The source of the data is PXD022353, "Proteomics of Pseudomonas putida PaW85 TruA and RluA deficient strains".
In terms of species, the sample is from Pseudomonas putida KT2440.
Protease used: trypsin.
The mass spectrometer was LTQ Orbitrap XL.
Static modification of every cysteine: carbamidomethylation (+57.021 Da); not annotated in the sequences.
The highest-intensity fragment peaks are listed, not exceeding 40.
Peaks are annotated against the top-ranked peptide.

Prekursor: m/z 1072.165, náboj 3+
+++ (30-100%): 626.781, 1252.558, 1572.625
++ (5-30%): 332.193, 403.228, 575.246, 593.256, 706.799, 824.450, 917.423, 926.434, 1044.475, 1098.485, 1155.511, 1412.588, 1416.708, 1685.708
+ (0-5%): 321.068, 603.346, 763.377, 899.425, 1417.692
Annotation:
- 321.07: internal CC
- 332.19: y3
- 403.23: y4
- 575.25: b6-H2O
- 593.26: b6
- 603.35: y6
- 626.78: y12 2+
- 706.80: y13 2+
- 763.38: y7
- 899.43: b9-H2O
- 917.42: b9
- 926.43: y8
- 1098.49: y10
- 1155.51: y11
- 1252.56: y12
- 1412.59: y13
- 1416.71: b14
- 1572.63: y14
- 1685.71: y15
Candidate peptides:
#1 ESGFATPNIGLLTDIICCPGGDYCSLANAK 90%
Calculated monoisotopic mass: 3213.4781 Da | Matched intensity: 93% | Protein: Sulphite reductase hemoprotein, beta subunit (cysI, Q88KB9) | Residues: 396-425 | Organism: Pseudomonas putida | Precursor neutral mass: 3213.473 Da | Order taken from the database: E1-T6, P7-I9, G10-D14, G21-D22, S25-L26, N28-K30